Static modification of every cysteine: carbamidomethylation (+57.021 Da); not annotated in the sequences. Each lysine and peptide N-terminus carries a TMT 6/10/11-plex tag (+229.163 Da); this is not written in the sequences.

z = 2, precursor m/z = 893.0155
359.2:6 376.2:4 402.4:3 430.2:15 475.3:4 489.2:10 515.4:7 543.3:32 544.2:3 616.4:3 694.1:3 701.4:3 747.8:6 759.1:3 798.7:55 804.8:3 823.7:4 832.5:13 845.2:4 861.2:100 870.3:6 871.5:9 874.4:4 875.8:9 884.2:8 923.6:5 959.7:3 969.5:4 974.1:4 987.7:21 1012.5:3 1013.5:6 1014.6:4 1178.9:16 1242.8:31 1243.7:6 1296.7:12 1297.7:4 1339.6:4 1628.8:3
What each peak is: 376.2 = y1, 475.3 = y2, 701.4 = y4, 798.7 = y5, 1242.8 = y9, 430.2 = b2, 543.3 = b3, 874.4 = b6, 987.7 = b7, 969.5 = b7-H2O, 402.4 = a2, 515.4 = a3, 959.7 = a7, 884.2 = parent-H2O++, 544.2 = b3 13C, 1243.7 = y9 13C
Top candidate: EAIPM(ox)SIPPEVK
Confidence: 98%
PTMs: oxidation on M5
Precursor error: +0.3 ppm
Intensity explained: 46%
Bonds covered: 7 of 11
Species: Homo sapiens
Precursor neutral mass: 1784.016 Da
Peptide ends: one end was not made by the enzyme
Order not fixed by the main ion series: E1-A2, P4-S6, P9-E10

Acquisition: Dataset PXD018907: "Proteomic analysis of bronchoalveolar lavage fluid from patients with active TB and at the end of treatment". Biological source: Homo sapiens. Sample details: material: bronchoalveolar lavage fluid supernatant; mixed groups: active TB pretreatment and end of treatment in one TMT set; extract: albumin and IgG depleted, C18 StageTip fractionated peptides; fraction: fraction 3. Protein digestion was performed with trypsin. The measurements used Orbitrap Fusion Lumos as the mass spectrometer and CID for fragmentation. Fragment masses are of low resolution, good to about 0.5 m/z.